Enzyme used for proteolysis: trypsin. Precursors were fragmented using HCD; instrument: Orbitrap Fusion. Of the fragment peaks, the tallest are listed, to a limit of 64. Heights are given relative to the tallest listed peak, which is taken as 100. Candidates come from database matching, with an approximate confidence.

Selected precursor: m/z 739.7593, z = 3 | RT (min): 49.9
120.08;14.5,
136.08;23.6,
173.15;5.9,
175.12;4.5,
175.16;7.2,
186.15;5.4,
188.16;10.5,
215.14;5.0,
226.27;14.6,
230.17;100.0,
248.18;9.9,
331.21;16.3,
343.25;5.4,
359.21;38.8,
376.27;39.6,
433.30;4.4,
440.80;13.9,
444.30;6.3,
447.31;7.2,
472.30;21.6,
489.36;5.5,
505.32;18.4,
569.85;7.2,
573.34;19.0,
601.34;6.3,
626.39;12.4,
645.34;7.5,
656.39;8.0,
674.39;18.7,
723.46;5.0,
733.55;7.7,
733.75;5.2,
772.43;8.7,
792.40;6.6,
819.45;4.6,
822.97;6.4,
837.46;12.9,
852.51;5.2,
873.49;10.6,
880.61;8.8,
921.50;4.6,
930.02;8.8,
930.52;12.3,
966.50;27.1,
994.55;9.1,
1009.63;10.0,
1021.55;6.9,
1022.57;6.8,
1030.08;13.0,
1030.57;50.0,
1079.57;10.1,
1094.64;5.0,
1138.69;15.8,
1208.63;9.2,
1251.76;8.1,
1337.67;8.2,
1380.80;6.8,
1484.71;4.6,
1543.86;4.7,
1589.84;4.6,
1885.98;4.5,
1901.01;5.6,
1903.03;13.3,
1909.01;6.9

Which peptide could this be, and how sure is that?
(+229.16)-ELTTYEIEEFK(+229.16)K(+229.16) - firm

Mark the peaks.
immonium F: 120.08
immonium Y: 136.08
internal LT: 215.14
tag ion: 230.17
a1: 331.21
b1: 359.21
y1: 376.27
y3++: 440.80
a2: 444.30
b2: 472.30
y4++: 505.32
y5++: 569.85
b3: 573.34
y6++: 626.39
b4-H2O: 656.39
b4: 674.39
precursor-H2O+++: 733.75
y8++: 772.43
b5-H2O: 819.45
y9++: 822.97
b5: 837.46
y10++: 873.49
y3: 880.61
b11++: 921.50
y11++: 930.02
y11++ 13C: 930.52
b6: 966.50
y4: 1009.63
b7: 1079.57
y5: 1138.69
b8: 1208.63
y6: 1251.76
b9: 1337.67
y7: 1380.80
b10: 1484.71
y8: 1543.86